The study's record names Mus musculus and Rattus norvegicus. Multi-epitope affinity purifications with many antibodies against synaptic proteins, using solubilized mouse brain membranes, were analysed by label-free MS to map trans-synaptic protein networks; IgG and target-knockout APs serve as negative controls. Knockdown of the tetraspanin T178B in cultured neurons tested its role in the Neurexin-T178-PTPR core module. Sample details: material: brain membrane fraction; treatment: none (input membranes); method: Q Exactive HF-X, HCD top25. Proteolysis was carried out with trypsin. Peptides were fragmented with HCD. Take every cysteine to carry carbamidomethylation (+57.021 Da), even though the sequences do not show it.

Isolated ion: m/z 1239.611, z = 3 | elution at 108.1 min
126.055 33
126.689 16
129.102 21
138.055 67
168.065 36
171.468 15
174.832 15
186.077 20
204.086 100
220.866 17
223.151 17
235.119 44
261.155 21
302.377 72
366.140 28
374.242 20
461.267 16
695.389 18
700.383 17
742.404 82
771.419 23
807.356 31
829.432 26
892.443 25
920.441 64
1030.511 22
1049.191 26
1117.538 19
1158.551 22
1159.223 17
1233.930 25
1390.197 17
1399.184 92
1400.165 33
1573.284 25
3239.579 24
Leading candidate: IEDSQPHIPLIDDTDLEEDAALKQNSSPPSSLNK (highly likely)
Modified residues: none | Chemical formula: C158H254N42O61 | Theoretical neutral mass: 3715.8065 Da | Bond coverage: 11 of 33 | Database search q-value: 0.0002 | Order not fixed by the main ion series: I1-H7, P9-D19, L22-K23, N25-S26, P28-S30, N33-K34
Peak identities:
1399.184 y26++
742.404 y7
920.441 b8
235.119 PH internal
807.356 b7
829.432 y8
892.443 a8
1233.930 p-NH3+++
3239.579 b30-NH3
771.419 y15++
1030.511 y10
1158.551 y11
261.155 y2
129.102 y1-H2O
374.242 y3
700.383 y13++
1390.197 y26-H2O++
461.267 y4